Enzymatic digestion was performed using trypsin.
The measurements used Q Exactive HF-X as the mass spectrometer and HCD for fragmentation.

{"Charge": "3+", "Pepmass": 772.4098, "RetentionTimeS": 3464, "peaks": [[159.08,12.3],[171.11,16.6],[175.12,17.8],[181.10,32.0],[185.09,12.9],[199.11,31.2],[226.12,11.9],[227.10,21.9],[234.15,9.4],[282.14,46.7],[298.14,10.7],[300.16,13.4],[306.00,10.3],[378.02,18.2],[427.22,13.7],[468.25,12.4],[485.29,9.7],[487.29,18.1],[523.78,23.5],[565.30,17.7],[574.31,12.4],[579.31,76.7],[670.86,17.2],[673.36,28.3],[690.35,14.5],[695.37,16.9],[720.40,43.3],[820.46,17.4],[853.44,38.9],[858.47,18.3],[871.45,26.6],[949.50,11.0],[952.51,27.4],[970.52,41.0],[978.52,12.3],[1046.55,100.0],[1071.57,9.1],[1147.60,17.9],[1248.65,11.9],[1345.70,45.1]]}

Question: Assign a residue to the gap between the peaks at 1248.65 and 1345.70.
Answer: With a residue mass of 97.05, proline (P) matches the gap of 97.05.

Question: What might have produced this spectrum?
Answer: SAVKTPEASVPTTPELQPFTSK 99%

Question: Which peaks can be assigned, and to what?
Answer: 234.15 = y2, 579.31 = y5, 820.46 = y7, 949.50 = y8, 1046.55 = y9, 523.78 = y9++, 1147.60 = y10, 574.31 = y10++, 1248.65 = y11, 1345.70 = y12, 673.36 = y12++, 159.08 = b2, 487.29 = b5, 871.45 = b9, 970.52 = b10, 690.35 = y6-NH3, 565.30 = y10-H2O++, 695.37 = b7-H2O, 853.44 = b9-H2O, 427.22 = b9-H2O++, 952.51 = b10-H2O, 171.11 = internal-AV, 181.10 = internal-TP-H2O, 199.11 = internal-TP, 226.12 = internal-QP, 227.10 = internal-PE, 282.14 = internal-PTT-H2O, 298.14 = internal-PEA, 300.16 = internal-PTT, 468.25 = internal-PELQ